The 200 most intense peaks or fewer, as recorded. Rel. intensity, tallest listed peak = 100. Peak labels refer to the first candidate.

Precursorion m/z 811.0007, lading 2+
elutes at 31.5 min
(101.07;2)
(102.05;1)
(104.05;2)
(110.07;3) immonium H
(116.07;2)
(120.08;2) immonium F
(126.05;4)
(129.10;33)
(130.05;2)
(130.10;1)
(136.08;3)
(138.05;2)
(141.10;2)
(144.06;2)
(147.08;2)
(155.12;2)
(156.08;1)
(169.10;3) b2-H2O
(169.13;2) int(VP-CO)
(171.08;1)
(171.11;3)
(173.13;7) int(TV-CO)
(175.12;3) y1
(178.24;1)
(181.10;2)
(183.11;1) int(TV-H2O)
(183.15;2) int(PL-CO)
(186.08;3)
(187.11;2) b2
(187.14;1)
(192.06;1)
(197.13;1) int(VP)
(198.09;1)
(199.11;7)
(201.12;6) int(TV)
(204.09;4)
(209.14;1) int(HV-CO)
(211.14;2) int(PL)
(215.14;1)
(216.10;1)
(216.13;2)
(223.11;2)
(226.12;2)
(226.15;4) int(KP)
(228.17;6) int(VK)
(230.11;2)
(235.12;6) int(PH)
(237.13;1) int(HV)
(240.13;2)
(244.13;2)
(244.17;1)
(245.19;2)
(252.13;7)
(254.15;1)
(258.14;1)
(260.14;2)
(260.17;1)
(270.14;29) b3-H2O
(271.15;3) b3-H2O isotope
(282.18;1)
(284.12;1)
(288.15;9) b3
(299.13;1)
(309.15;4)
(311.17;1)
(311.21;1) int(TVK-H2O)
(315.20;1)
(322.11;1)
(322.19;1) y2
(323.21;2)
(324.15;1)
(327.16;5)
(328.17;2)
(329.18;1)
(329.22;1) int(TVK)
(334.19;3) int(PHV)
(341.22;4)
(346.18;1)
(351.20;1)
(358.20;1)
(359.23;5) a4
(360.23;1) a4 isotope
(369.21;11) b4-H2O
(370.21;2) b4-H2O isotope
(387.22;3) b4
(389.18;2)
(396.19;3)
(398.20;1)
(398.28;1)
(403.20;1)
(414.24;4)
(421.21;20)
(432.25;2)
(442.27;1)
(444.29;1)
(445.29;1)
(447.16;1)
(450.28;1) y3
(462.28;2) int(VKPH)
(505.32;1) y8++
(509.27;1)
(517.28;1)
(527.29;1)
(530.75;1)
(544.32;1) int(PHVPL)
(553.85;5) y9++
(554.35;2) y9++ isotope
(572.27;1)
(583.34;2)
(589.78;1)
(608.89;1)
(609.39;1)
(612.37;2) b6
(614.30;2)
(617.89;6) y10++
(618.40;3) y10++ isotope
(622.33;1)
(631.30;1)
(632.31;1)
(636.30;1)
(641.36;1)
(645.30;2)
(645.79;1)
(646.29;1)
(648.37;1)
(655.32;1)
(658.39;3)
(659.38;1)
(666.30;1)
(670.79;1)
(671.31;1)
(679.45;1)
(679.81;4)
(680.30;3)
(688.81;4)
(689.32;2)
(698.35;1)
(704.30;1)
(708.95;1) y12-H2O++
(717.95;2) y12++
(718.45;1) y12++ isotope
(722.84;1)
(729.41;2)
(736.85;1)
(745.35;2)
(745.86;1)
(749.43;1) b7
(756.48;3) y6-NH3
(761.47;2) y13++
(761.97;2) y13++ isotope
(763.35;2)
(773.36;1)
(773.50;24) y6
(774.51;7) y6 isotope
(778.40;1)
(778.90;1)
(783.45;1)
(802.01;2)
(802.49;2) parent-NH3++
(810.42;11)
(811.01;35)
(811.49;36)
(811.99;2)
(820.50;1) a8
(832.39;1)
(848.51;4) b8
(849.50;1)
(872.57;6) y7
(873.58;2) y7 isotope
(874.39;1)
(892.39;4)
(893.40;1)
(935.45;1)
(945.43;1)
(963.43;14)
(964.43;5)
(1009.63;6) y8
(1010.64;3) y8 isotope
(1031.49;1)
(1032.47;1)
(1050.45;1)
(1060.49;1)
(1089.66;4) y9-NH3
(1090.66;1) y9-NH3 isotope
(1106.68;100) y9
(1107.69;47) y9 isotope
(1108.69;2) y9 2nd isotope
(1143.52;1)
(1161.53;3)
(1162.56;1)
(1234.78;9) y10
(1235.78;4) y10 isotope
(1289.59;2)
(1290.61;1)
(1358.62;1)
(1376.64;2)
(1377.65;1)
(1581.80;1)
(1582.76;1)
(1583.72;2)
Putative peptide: VSTVKPHVPLIKFR
Est. probability: 0.99
Formula: C77H129N21O17; Theoretical neutral mass: 1619.9875 Da; Error: -0.4 ppm; Bond coverage: 11 of 13; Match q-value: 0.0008; Protein match: Uncharacterized protein LOC113468189 (LOC113468189, A0A3Q0IWZ0); Residues: 10-23; Species: Diaphorina citri; Measured neutral mass: 1619.987 Da; Residues the ladder does not order: P9-I11

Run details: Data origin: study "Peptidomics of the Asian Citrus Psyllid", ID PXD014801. The sample is from Diaphorina citri. No digest: the peptides were measured without adding a protease. Which instrument? Orbitrap Fusion Lumos.